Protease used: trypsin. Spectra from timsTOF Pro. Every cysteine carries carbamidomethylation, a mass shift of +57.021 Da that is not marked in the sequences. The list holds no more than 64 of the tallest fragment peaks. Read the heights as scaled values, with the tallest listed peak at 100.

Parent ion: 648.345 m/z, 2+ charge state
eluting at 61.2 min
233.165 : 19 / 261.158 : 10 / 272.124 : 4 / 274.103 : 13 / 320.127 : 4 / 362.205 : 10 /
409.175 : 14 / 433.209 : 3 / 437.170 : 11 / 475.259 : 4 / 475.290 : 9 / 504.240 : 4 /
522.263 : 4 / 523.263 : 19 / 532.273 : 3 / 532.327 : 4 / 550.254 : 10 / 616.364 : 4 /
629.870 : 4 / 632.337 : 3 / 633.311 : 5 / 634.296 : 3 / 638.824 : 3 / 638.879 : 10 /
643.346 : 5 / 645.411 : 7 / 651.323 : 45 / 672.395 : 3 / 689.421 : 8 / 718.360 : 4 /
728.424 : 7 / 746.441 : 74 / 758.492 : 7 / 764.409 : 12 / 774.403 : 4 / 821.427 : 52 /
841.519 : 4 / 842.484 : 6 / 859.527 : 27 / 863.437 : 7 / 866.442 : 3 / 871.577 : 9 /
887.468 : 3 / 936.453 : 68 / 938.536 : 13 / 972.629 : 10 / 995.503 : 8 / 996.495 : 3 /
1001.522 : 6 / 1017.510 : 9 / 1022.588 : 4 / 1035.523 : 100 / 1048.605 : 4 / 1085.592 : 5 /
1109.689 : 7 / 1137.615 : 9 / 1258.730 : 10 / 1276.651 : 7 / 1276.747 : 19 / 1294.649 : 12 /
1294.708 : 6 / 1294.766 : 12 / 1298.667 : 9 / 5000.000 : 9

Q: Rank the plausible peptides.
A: FIVDGIQSNFR 99%

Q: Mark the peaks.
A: {"y9": 1035.52, "y8": 936.45, "y7": 821.43, "y5": 651.32, "y4": 523.26, "a2": 233.17, "y6": 764.41, "b2": 261.16, "y9-H2O": 1017.51, "y5-H2O": 633.31, "b4": 475.26, "int(VDG)": 272.12, "y5-NH3": 634.30, "b5": 532.27}

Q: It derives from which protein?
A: Ribosomal RNA-processing protein 42 (EDS130_LOCUS12693, A0A814DQZ0, Adineta ricciae), residues 14 to 24 (not unique: other genes encoding it, 1).

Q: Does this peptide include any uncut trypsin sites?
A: Zero missed sites.

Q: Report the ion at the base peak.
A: Ion y9 is the peak at m/z 1035.523: the last 9 residues (VDGIQSNFR), charge 1+.

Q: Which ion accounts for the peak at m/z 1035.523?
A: It is y9 at m/z 1035.523: the last 9 residues (VDGIQSNFR), charge 1+.